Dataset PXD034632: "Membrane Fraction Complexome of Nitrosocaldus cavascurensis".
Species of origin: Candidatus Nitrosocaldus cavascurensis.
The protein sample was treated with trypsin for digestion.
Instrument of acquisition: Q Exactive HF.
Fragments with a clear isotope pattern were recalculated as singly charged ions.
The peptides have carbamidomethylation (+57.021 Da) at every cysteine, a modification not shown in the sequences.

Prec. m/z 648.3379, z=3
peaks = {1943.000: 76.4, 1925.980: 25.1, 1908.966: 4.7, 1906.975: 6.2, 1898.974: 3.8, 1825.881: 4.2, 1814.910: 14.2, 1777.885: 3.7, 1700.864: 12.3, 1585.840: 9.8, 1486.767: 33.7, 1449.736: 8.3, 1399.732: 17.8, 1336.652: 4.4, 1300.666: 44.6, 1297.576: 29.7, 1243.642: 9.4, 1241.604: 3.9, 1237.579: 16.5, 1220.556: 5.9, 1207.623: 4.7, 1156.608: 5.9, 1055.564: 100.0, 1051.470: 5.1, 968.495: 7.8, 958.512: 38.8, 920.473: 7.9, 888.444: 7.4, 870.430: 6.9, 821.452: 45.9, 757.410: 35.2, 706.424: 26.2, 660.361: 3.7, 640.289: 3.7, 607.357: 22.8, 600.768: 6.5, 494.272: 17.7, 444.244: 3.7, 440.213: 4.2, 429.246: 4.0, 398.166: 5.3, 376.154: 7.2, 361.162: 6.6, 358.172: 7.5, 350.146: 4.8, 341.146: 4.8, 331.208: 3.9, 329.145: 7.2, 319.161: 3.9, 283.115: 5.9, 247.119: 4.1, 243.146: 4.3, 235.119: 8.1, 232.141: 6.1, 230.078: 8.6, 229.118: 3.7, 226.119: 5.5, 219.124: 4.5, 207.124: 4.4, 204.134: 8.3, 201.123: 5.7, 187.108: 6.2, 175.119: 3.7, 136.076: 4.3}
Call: KNDVSVGSTPHDVIYVGR (very high, 99%)
Modifications: none | Calculated mass: 1941.9908 Da | Precursor error: +0.5 ppm | Explained intensity: 74% | Bonds covered: 17 of 17 | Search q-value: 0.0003 | Taxon: Candidatus Nitrosocaldus | Residues the ladder does not order: none
Fragment annotation: 175.119 is y1; 232.141 is y2; 331.208 is y3; 494.272 is y4; 607.357 is y5; 706.424 is y6; 821.452 is y7; 958.512 is y8; 1055.564 is y9; 1156.608 is y10; 1243.642 is y11; 1300.666 is y12; 1399.732 is y13; 1486.767 is y14; 1585.840 is y15; 1700.864 is y16; 1814.910 is y17; 243.146 is b2; 358.172 is b3; 888.444 is b9; 1237.579 is b12; 1336.652 is b13; 1449.736 is b14; 226.119 is b2-17; 341.146 is b3-17; 440.213 is b4-17; 870.430 is b9-18; 1220.556 is b12-17; 1943.000 is prec; 187.108 is int VS; 207.124 is int PH-28; 230.078 is int ND; 235.119 is int PH; 329.145 is int NDV; 350.146 is int PHD; 136.076 is imm Y